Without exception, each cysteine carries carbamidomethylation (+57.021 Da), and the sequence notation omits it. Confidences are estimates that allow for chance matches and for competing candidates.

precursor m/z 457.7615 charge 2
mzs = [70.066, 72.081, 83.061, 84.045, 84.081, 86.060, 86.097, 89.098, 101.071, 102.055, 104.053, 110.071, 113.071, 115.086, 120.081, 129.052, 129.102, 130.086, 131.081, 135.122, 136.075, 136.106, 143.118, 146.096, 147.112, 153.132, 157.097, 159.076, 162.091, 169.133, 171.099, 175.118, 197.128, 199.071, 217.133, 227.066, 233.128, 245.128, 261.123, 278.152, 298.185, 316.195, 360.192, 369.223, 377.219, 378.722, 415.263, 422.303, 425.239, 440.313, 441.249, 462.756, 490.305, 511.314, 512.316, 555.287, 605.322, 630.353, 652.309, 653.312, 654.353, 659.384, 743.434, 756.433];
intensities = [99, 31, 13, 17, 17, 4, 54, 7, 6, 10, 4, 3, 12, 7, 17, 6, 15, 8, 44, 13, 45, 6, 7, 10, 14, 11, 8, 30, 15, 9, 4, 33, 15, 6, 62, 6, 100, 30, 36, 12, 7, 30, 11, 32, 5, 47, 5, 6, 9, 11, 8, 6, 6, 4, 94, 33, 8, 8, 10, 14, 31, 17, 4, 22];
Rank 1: ASPFPVYK[+6.0201]
ID confidence: confident, 99%
Molecular formula: C39[13C]6H65N9O11; Mass error: +8.7 ppm; Matched intensity: 42%; Bond coverage: 6 of 7; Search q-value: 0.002; Source protein: Contactin-1 (Cntn1, P12960); Precursor neutral mass: 913.508 Da; Order taken from the database: A1-S2
Annotation:
- immonium P, 70.066
- y4, 512.316
- y6²⁺, 378.722
- immonium Y, 136.075
- a2, 131.081
- immonium V, 72.081
- b2, 159.076
- y2, 316.195
- y6, 756.433
- y5, 659.384
- immonium F, 120.081
- y1-H2O, 135.122
- int PVY, 360.192
- y1, 153.132
- int PFPV, 441.249
- y2-H2O, 298.185
- y1-NH3, 136.106
- y3, 415.263

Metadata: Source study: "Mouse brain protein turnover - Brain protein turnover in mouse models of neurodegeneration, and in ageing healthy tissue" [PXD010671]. Species sampled: Mus musculus. Mice fed 13C6-lysine diet for 6-8 days; tissue fractionated, proteins detergent-extracted, SDS-PAGE, 16 gel slices in-gel trypsin digested; nanoLC C18 120 min gradient, Q Exactive Plus DDA HCD; SILAM turnover and label-free quantification in MaxQuant. The sample was digested using trypsin. Ion dissociation was performed by HCD.